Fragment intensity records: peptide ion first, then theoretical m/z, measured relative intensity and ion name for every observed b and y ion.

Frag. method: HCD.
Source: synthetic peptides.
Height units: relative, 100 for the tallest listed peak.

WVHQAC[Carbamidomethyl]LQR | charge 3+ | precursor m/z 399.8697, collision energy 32
1) 175.119(56) y1
2) 212.111(13) b3²⁺
3) 286.155(36) b2
4) 288.650(3) y4²⁺
5) 303.178(67) y2
6) 311.658(5) b5²⁺
7) 416.262(83) y3
8) 423.214(21) b3
9) 456.727(49) y7²⁺
10) 506.261(13) y8²⁺
11) 551.273(5) b4
12) 576.292(73) y4
13) 622.310(13) b5
14) 647.329(95) y5
15) 775.388(100) y6

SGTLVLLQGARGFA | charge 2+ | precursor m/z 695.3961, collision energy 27
1) 237.123(5) y2
2) 246.108(26) b3
3) 294.145(3) y3
4) 359.193(41) b4
5) 450.246(12) y4
6) 458.261(43) b5
7) 466.769(2) y9²⁺
8) 516.303(2) y10²⁺
9) 521.283(8) y5
10) 548.827(4) b11²⁺
11) 571.345(27) b6
12) 577.338(5) b12²⁺
13) 578.305(60) y6
14) 650.872(1) b13²⁺
15) 684.429(12) b7
16) 706.363(60) y7
17) 812.488(5) b8
18) 819.447(72) y8
19) 869.509(2) b9
20) 932.531(100) y9
21) 940.546(2) b10
22) 1031.600(35) y10
23) 1096.647(9) b11
24) 1144.684(5) y11
25) 1153.669(7) b12

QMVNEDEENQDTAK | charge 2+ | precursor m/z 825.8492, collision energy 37
1) 147.113(59) y1
2) 218.150(52) y2
3) 260.106(100) b2
4) 319.198(78) y3
5) 359.175(49) b3
6) 434.225(78) y4
7) 562.283(41) y5
8) 676.326(74) y6
9) 805.369(42) y7
10) 934.411(45) y8
11) 1049.438(47) y9
12) 1178.481(26) y10
13) 1292.524(42) y11
14) 1391.592(25) y12

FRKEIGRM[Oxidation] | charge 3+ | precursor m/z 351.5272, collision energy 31
1) 166.053(9) y1
2) 216.640(9) b3²⁺
3) 281.161(52) b4²⁺
4) 304.177(45) b2
5) 322.154(2) y2
6) 337.703(5) b5²⁺
7) 366.214(5) b6²⁺
8) 379.176(100) y3
9) 432.272(71) b3
10) 492.260(28) y4
11) 561.314(45) b4
12) 621.302(3) y5
13) 674.398(2) b5
14) 731.420(3) b6

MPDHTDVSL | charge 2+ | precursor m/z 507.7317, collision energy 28
1) 110.071(5) imm(H)
2) 132.102(63) y1
3) 219.134(100) y2
4) 318.202(2) y3
5) 349.134(21) b6²⁺
6) 398.668(10) b7²⁺
7) 442.184(13) b8²⁺
8) 481.186(7) b4
9) 582.234(5) b5
10) 671.336(2) y6
11) 697.261(50) b6
12) 786.363(3) y7
13) 796.329(73) b7

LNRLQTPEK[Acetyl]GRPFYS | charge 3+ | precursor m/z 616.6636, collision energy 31
1) 106.050(18) y1
2) 228.134(4) b2
3) 269.113(16) y2
4) 313.193(11) b5²⁺
5) 363.716(9) b6²⁺
6) 384.235(16) b3
7) 412.243(3) b7²⁺
8) 448.735(3) y7²⁺
9) 476.764(1) b8²⁺
10) 497.319(11) b4
11) 513.234(8) y4
12) 561.783(89) y9²⁺
13) 612.306(8) y10²⁺
14) 625.378(43) b5
15) 668.378(31) b11²⁺
16) 716.905(3) b12²⁺
17) 726.357(43) y6
18) 726.426(45) b6
19) 790.439(100) b13²⁺
20) 810.928(11) y13²⁺
21) 867.950(26) y14²⁺
22) 871.970(40) b14²⁺
23) 896.462(58) y7
24) 952.521(14) b8
25) 1025.505(30) y8
26) 1122.558(76) y9
27) 1223.605(8) y10